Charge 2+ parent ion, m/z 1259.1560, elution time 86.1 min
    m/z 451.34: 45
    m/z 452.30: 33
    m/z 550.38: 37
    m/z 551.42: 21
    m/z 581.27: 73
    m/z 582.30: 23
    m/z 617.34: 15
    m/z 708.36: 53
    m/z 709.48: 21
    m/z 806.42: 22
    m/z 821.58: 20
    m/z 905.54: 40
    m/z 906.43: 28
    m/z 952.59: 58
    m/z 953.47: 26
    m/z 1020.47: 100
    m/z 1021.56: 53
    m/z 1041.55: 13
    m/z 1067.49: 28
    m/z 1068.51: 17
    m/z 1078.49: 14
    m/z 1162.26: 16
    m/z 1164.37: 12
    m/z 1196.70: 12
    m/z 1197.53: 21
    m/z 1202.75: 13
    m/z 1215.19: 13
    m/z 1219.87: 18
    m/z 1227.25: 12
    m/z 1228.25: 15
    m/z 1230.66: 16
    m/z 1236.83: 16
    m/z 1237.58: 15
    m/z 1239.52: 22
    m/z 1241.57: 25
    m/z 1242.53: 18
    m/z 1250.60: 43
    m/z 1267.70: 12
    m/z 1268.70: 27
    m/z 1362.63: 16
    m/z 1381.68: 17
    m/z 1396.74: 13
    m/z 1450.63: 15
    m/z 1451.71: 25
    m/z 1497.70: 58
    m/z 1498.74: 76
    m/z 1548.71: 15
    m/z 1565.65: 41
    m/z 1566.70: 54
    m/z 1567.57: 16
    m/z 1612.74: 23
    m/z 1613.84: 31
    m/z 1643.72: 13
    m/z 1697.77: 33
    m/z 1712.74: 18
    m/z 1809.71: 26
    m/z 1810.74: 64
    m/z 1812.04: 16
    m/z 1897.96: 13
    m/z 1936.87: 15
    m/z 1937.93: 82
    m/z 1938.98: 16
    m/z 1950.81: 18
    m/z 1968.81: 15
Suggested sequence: [TMTpro]-FEPQVDTEAEDMISAVK[TMTpro] (confident)
Mods: a TMTpro tag on the N-terminus and a TMTpro tag on K17
Elemental formula: C98[13C]14H179N21[15N]4O37S
Theoretical neutral mass: 2516.2966 Da
Bond coverage: 13 of 16
Species: Homo sapiens
Precursor neutral mass: 2516.297 Da
Peak labels: 451.34 [y1] | 550.38 [y2] | 581.27 [b2] | 582.30 [b2 isotope] | 708.36 [y4] | 709.48 [y4 isotope] | 806.42 [b4] | 821.58 [y5] | 905.54 [b5] | 906.43 [b5 isotope] | 952.59 [y6] | 953.47 [y6 isotope] | 1020.47 [b6] | 1021.56 [b6 isotope] | 1067.49 [y7] | 1068.51 [y7 isotope] | 1196.70 [y8] | 1267.70 [y9] | 1396.74 [y10] | 1450.63 [b10] | 1497.70 [y11] | 1548.71 [b11-17] | 1565.65 [b11] | 1612.74 [y12] | 1809.71 [b13] | 1936.87 [y15] | 1950.81 [b15-17]

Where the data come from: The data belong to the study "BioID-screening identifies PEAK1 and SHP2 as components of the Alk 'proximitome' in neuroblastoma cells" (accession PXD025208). The sample was taken from Homo sapiens. Recorded for this sample: strain: neuroblastoma cell line expressing inducible ALK-BirA*; material: cells; extract: streptavidin pull-down of biotinylated proteins. The proteins had been digested by trypsin. Spectra were acquired by CID fragmentation; the instrument was Orbitrap Fusion Lumos. Fragments were measured at unit resolution, so match them within 0.5 m/z.